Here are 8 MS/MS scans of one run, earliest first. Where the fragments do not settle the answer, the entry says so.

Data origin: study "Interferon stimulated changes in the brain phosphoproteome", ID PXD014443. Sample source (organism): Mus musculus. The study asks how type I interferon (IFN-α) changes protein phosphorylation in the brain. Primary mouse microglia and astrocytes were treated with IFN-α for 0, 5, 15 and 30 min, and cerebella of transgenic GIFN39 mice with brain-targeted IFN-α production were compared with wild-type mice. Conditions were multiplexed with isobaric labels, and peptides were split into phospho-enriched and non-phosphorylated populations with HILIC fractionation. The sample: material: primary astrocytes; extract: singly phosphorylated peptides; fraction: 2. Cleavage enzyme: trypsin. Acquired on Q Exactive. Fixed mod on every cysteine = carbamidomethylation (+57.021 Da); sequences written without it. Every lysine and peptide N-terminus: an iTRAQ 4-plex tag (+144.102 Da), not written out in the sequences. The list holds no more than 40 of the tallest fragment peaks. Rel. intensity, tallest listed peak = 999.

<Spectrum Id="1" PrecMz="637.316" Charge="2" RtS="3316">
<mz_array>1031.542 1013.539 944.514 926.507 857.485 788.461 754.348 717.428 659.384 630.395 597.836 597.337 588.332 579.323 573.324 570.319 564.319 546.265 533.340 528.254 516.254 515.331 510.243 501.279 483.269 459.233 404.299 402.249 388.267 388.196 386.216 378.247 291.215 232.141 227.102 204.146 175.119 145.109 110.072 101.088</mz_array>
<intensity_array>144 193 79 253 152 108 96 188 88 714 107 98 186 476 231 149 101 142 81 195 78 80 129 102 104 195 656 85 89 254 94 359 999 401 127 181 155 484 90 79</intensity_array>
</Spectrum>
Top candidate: SSS[Phospho]ASPELK
Confidence: 85%
Also possible: SS[Phospho]SASPELK, 10%
The doubt is over which residue is modified.
Formula: C45[13C]6H89N12[15N]2O21P
Taxon: Mus musculus
Order taken from the database: S2-S3
Assigned peaks under the best match: 145.11 intact tag, 204.15 a1, 227.10 internal PE, 232.14 b1, 291.22 y1, 386.22 y6-NH3++, 388.20 b3-H3PO4, 404.30 y2, 459.23 b4-H3PO4, 515.33 y3-H2O, 533.34 y3, 546.27 b5-H3PO4, 588.33 precursor-H3PO4++, 630.40 y4, 717.43 y5, 788.46 y6, 857.49 y7-H3PO4, 944.51 y8-H3PO4

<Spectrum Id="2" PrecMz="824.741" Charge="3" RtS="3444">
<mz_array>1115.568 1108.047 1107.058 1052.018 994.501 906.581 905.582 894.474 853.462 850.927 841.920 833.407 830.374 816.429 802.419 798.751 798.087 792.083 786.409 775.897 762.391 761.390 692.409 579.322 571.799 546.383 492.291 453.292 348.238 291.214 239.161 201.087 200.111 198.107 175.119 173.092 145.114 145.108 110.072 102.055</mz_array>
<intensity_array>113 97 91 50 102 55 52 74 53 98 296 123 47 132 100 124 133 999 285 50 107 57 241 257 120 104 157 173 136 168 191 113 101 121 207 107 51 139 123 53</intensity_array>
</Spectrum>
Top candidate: RS[Phospho]PASIDRQNTQSDISGSGK
Confidence: 70%
Also possible: RSPAS[Phospho]IDRQNTQSDISGSGK, 15%
The doubt is over which residue is modified.
Taxon: Mus musculus
Assigned peaks under the best match: 145.11 intact tag, 291.21 y1, 348.24 y2, 492.29 y4, 579.32 y5, 692.41 y6, 761.39 y13++, 792.08 precursor-H3PO4+++, 833.41 b13++, 841.92 b14-H3PO4++, 853.46 b7-H3PO4, 894.47 y8, 994.50 y18-NH3++

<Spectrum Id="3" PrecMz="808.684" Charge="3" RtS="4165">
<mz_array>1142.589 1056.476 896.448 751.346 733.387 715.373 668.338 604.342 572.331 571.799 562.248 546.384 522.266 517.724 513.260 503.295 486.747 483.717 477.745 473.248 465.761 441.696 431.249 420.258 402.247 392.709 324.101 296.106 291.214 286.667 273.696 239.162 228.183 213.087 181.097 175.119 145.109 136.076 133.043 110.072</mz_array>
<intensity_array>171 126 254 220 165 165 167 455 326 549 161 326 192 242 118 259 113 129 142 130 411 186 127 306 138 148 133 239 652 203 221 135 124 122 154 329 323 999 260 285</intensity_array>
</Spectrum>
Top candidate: TTRS[Phospho]PDTSAYCYETM[Oxidation]EK
Confidence: 75%
Also possible: T[Phospho]TRSPDTSAYCYETM[Oxidation]EK, 5%; TT[Phospho]RSPDTSAYCYETM[Oxidation]EK, 5%
The doubt is over which residue is modified.
Taxon: Mus musculus
Assigned peaks under the best match: 133.04 C(cam) immonium, 136.08 Y immonium, 145.11 intact tag, 286.67 b4-H3PO4++, 291.21 y1, 392.71 b6-H3PO4++, 402.25 y2-H2O, 420.26 y2, 441.70 b6++, 486.75 b8-H3PO4++, 503.30 y3-CH4SO, 522.27 b9-H3PO4++, 562.25 b9-H2O++, 572.33 b4-H3PO4, 604.34 y4-CH4SO, 668.34 y4, 733.39 y5-CH4SO, 896.45 y6-CH4SO, 1056.48 y7-CH4SO

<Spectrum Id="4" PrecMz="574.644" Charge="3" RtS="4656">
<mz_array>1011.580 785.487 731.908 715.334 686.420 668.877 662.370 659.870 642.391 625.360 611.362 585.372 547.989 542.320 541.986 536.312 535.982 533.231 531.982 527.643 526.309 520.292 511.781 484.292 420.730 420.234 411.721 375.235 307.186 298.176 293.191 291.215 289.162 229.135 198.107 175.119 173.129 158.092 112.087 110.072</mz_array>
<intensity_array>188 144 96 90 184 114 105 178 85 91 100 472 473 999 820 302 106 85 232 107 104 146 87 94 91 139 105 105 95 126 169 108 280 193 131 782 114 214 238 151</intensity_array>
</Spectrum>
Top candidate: RSS[Phospho]RPEVTPISLR
Confidence: 55%
Also possible: RS[Phospho]SRPEVTPISLR, 45%
The doubt is over which residue is modified.
Taxon: Mus musculus
Assigned peaks under the best match: 112.09 R-NH3 immonium, 158.09 y1-NH3, 175.12 y1, 229.14 b3-H3PO4++, 293.19 y5++, 298.18 internal VTP, 307.19 b4-H3PO4++, 375.24 y3, 420.23 b6-H3PO4++, 520.29 b8-H3PO4++, 541.99 precursor-H3PO4+++, 542.32 precursor-H3PO4+++ isotope, 585.37 y5, 625.36 b10-H3PO4++, 662.37 y12-H3PO4++, 668.88 b11-H3PO4++, 686.42 y6, 785.49 y7, 1011.58 y9

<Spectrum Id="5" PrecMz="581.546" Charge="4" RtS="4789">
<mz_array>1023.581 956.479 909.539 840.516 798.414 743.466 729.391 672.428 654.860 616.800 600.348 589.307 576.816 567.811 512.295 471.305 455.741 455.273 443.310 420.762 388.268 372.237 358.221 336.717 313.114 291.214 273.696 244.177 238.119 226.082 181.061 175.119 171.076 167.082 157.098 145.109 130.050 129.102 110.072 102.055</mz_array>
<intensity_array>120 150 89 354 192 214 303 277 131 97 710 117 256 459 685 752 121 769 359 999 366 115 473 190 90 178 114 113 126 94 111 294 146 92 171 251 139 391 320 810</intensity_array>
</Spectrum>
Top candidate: VNLEESTGVENS[Phospho]PAGARPK
Confidence: 99%
Also possible: none in contention
Formula: C89[13C]6H160N27[15N]2O36P
Taxon: Mus musculus
Order taken from the database: S6-S12, G15-R17
Assigned peaks: 102.06 E immonium, 129.10 internal GV-CO, 145.11 intact tag, 157.10 internal GV, 244.18 b1, 291.21 y1, 336.72 y5++, 358.22 b2, 372.24 y6++, 388.27 y2, 420.76 y7++, 443.31 a3, 455.27 y8-H3PO4++, 471.31 b3, 512.30 y9-H3PO4++, 576.82 y10-H3PO4++, 600.35 b4, 616.80 y10-H2O++, 654.86 y12-H3PO4++, 672.43 y5, 729.39 b5, 743.47 y6, 798.41 b6-H2O, 840.52 y7, 909.54 y8-H3PO4, 956.48 b8-H2O, 1023.58 y9-H3PO4

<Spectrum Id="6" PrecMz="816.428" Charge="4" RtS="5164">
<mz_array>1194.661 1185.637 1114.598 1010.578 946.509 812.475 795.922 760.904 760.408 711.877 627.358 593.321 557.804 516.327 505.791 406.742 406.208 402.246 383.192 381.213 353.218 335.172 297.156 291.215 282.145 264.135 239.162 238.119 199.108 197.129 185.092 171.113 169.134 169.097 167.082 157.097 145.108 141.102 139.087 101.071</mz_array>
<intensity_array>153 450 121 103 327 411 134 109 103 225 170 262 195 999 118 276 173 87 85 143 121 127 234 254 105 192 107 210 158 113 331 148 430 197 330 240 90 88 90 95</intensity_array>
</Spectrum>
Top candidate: AAEEKEPAAPAS[Phospho]PAPSPVPSPTPAQPQK
Confidence: 90%
Also possible: none in contention
Formula: C133[13C]9H229N35[15N]3O47P
Taxon: Mus musculus
Order taken from the database: A1-E6, P7-A8, P10-V18, P19-S20, P21-T22, P23-Q25, P26-Q27
Assigned peaks: 101.07 Q immonium, 141.10 internal PA-CO, 145.11 intact tag, 157.10 internal PS-CO, 167.08 internal PS-H2O, 169.10 internal PA, 169.13 internal PV-CO, 171.11 internal PT-CO, 185.09 internal PS, 197.13 internal PV, 199.11 internal PT, 264.14 internal PSP-H2O, 282.15 internal PSP, 291.22 y1, 297.16 internal PAQ, 381.21 internal PSPV, 383.19 internal PSPT, 402.25 y2-NH3, 406.74 y6++, 505.79 y8++, 516.33 y3, 557.80 b8++, 593.32 b9++, 627.36 y4-NH3, 711.88 b12-H3PO4++, 760.41 b13-H3PO4++, 760.90 b13-H3PO4++ isotope, 795.92 b14-H3PO4++, 812.48 y6, 946.51 b6, 1010.58 y8, 1114.60 b8, 1185.64 b9, 1194.66 y10

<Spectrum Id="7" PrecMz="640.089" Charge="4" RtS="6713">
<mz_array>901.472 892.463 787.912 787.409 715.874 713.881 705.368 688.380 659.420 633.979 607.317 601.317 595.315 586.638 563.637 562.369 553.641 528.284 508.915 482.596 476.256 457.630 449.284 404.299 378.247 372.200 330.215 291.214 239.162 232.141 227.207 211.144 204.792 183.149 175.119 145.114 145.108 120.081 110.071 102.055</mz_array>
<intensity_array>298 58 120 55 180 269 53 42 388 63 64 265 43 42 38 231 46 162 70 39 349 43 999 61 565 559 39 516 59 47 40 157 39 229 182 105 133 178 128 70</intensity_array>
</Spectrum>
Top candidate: SAS[Phospho]PSQKRPTDFIDPLASK
Confidence: 85%
Also possible: none in contention
Formula: C101[13C]9H182N28[15N]3O36P
Taxon: Mus musculus
Order taken from the database: A2-I13
Assigned peaks: 120.08 F immonium, 145.11 intact tag, 183.15 internal PL-CO, 211.14 internal PL, 232.14 b1, 291.21 y1, 330.22 y5++, 372.20 b3-H3PO4, 378.25 y2, 449.28 y3, 562.37 y4, 659.42 y5, 892.46 b13++

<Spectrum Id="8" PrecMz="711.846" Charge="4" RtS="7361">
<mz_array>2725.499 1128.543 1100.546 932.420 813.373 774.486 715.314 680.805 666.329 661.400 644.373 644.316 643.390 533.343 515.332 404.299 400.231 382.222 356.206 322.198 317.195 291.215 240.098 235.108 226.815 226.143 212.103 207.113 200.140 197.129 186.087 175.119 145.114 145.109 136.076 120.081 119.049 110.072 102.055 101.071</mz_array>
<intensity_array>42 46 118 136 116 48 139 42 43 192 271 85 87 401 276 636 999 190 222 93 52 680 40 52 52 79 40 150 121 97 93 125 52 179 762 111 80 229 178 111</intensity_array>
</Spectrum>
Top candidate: ATT[Phospho]PPNQGRPDS[Phospho]PVYANLQELK
Confidence: 75%
Also possible: ATT[Phospho]PPNQGRPDSPVY[Phospho]ANLQELK, 10%
The doubt is over which residue is modified.
Taxon: Mus musculus
Assigned peaks under the best match: 101.07 Q immonium, 102.06 E immonium, 136.08 Y immonium, 145.11 intact tag, 186.09 internal QG, 197.13 internal PV, 207.11 internal YA-CO, 212.10 internal PN, 235.11 internal YA, 291.22 y1, 317.20 b2, 322.20 y4-H2O++, 400.23 b3-H3PO4, 404.30 y2, 515.33 y3-H2O, 533.34 y3, 643.39 y4-H2O, 644.37 y4-NH3, 661.40 y4, 774.49 y5